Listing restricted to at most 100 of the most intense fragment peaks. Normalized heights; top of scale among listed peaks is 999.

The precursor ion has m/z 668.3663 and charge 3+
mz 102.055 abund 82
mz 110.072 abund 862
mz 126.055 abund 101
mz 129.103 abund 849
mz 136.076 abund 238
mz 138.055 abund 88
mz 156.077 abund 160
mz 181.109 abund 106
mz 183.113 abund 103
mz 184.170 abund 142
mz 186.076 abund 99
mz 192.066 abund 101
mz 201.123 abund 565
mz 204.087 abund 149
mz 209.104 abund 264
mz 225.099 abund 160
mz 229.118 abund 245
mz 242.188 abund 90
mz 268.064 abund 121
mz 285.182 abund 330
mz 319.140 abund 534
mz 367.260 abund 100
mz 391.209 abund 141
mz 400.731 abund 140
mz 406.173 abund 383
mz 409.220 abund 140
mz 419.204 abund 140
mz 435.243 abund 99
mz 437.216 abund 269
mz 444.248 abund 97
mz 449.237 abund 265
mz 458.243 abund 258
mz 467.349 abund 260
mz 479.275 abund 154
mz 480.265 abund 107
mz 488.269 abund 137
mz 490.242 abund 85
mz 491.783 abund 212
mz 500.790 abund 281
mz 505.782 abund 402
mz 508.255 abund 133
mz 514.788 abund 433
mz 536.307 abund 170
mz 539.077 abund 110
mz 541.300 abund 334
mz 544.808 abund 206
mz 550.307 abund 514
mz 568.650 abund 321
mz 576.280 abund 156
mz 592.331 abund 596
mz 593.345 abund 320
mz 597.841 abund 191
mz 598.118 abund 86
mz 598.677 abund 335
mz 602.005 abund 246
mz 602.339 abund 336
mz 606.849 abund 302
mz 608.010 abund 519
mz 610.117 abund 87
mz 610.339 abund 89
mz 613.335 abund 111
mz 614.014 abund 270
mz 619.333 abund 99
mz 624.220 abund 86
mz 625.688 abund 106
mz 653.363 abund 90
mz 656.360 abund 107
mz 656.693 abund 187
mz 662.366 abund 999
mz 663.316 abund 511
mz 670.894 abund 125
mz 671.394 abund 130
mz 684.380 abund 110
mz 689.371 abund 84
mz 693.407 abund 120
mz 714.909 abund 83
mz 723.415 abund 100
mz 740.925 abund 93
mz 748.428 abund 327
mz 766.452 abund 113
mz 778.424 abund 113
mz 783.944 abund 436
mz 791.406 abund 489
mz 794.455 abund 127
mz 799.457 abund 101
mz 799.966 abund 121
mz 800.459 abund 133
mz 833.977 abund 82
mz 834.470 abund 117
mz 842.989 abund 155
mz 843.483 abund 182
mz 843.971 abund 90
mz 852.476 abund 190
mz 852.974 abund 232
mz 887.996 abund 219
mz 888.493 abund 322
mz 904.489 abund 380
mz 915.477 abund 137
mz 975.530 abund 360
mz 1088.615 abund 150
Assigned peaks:
y2 +HY	319.140
y3 +S	406.173
y5 +AV	576.280
y6 +S	663.316
y7 +K	791.406
y8 +L	904.489
y9 +A	975.530
y9 2+	488.269
y10 +L	1088.615
y10 2+	544.808
y11 2+ +H	613.335
y13 2+ +AA	684.380
y14 2+ +K	748.428
y15 2+ +A	783.944
y16 2+ +H	852.476
y16 3+	568.650
y17 2+ +A	887.996
y17 3+	592.331
b2 +EV	229.118
b4 +AH	437.216
b5 +A	508.255
b8 +KAA	778.424
b9 +H	915.477
b9 2+	458.243
b10 2+ +L	514.788
b11 2+ +A	550.307
b12 2+ +L	606.849
b13 2+ +K	670.894
b16 2+ +SAV	799.457
b17 2+ +S	842.989
y16-NH3 2+	843.971
b4-H2O	419.204
b5-H2O	490.242
b7-H2O	689.371
b9-H2O 2+	449.237
b10-H2O 2+	505.782
b11-H2O 2+	541.300
b12-H2O 2+	597.841
b15-H2O 2+	740.925
b17-H2O 2+	833.977
b17-NH3 2+	834.470
a1	102.055
a2	201.123
a4	409.220
precursor-H2O 3+	662.366
internal AH-CO	181.109
internal AH	209.104
internal SH	225.099
internal LK	242.188
immonium H	110.072
immonium Y	136.076
b13 2+ M+1	671.394
b17 2+ M+1	843.483
y16 2+ M+1	852.974
y17 2+ M+1	888.493
Proposed sequence: EVAHAKAAHLALKSAVSHY 0.99
PTMs: none
Monoisotopic mass: 2002.0748 Da
Intensity explained: 65%
Cleavages seen: 14 of 18
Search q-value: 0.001
Protein match: RNA-binding protein 14-like (LOC103514029, A0A3Q0J847)
Protein positions: 187-205
Observed mass: 2002.077 Da
Order taken from the database: E1-V2, A15-V16, H18-Y19

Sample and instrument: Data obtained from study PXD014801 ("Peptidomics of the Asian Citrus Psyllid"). The sample was taken from Diaphorina citri. The peptides under study were measured in the absence of a protease digestion step. Instrument: Orbitrap Fusion Lumos.